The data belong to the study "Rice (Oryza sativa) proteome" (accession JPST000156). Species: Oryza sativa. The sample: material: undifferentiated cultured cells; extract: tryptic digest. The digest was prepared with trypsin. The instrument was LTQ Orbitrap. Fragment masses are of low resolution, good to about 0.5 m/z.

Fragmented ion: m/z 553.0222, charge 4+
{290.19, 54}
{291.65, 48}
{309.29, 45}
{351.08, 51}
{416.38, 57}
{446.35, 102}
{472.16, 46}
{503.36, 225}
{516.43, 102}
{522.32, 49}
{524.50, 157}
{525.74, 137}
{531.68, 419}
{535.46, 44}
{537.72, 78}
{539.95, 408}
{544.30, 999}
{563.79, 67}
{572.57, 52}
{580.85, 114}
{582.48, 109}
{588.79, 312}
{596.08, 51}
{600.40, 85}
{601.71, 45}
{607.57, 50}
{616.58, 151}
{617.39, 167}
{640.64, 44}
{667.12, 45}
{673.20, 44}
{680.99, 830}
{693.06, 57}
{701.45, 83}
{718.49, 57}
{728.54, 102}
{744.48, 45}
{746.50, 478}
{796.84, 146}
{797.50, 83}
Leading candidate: DHDKPVQQVLAEMTNGGVDR [99%]
Calculated monoisotopic mass: 2208.0593 Da | Bond coverage: 9 of 19 | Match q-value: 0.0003 | Neutral mass: 2208.060 Da | Order not fixed by the main ion series: D1-V9, G17-V18, D19-R20
Ion assignments: {"y2": 290.19, "y6++": 309.29, "y4": 446.35, "y5": 503.36, "y10-H2O++": 516.43, "b9++": 524.50, "b14+++": 531.68, "b10++": 580.85, "b16+++": 588.79, "y6-NH3": 600.40, "b11++": 616.58, "y6": 617.39, "b12++": 680.99, "y7-NH3": 701.45, "y7": 718.49, "b13++": 746.50, "b14++": 796.84}